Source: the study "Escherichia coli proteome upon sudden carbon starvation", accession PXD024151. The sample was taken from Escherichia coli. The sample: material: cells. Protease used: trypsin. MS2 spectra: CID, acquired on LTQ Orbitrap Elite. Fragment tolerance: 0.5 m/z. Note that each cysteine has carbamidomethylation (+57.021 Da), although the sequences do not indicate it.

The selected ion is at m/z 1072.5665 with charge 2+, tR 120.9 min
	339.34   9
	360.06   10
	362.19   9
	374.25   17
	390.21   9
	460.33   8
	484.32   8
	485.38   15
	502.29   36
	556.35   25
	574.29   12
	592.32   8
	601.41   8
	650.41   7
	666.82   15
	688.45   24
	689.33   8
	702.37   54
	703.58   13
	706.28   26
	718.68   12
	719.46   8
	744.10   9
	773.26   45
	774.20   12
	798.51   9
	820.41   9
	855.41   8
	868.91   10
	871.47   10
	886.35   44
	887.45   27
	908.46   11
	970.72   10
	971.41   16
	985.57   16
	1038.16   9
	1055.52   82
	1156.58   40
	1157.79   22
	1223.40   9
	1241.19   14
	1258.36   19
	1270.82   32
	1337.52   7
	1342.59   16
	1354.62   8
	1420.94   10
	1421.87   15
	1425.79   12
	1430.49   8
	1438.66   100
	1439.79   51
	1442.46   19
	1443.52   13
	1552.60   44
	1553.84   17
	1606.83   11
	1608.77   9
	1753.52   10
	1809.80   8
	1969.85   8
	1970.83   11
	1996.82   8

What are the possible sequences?
TFETINPANGNVLATVQAAGR, confident

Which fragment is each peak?
360.06 [b3-H2O]; 374.25 [y4]; 502.29 [y5]; 574.29 [b5-H2O]; 592.32 [b5]; 601.41 [y6]; 688.45 [b6-H2O]; 702.37 [y7]; 706.28 [b6]; 773.26 [y8]; 774.20 [y8 13C]; 886.35 [y9]; 887.45 [y9 13C]; 971.41 [b9-NH3]; 985.57 [y10]; 1156.58 [y12]; 1258.36 [b12]; 1270.82 [y13]; 1354.62 [b13-NH3]; 1425.79 [b14-NH3]; 1438.66 [y15]; 1439.79 [y15 13C]; 1442.46 [b14]; 1443.52 [b14 13C]; 1552.60 [y16]; 1969.85 [b20]

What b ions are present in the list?
b5, b6, b12, b14 and b20.

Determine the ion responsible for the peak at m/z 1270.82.
m/z 1270.82 is due to y13, that is, the last 13 residues (NGNVLATVQAAGR), charge 1+.

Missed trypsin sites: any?
No.